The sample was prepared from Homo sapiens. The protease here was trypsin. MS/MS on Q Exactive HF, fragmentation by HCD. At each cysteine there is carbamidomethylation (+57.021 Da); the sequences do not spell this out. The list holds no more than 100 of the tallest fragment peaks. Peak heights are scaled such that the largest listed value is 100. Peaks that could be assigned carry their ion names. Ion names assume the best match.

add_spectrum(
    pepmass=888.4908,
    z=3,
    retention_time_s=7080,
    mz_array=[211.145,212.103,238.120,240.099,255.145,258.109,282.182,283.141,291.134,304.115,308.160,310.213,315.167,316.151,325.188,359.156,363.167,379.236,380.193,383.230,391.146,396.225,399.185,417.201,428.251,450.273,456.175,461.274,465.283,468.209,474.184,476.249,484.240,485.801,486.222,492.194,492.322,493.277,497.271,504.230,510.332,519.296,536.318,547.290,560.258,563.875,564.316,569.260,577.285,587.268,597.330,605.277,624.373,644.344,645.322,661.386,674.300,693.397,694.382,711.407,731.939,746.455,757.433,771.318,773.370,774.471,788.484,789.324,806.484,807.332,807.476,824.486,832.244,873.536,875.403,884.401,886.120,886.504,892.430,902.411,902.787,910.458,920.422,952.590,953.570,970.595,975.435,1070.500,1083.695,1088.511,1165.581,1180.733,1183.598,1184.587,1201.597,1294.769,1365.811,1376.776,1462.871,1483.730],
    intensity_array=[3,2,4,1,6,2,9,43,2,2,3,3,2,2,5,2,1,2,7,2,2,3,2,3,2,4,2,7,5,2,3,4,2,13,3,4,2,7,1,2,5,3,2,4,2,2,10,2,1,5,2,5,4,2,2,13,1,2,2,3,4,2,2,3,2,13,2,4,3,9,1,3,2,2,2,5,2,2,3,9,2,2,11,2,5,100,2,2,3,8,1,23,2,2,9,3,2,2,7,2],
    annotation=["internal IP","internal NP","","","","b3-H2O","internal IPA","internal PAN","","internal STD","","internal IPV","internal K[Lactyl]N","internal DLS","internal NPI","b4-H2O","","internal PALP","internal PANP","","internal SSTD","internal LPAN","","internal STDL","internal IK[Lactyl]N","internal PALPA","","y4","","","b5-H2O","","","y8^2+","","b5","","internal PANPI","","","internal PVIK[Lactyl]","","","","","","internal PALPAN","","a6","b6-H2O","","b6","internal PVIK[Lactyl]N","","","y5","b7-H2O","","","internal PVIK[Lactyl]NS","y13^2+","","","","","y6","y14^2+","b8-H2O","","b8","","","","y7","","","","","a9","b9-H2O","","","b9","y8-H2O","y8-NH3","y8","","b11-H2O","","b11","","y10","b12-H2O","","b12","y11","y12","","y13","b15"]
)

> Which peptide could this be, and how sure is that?
TSSTDLSDIPALPANPIPVIK[Lactyl]NSIK 0.90

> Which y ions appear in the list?
y4, y5, y6, y7, y8, y10, y11, y12, y13 and y14.

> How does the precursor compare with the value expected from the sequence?
From the calculated m/z, 888.4882, an error of +2.9 ppm follows.

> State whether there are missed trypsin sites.
None present.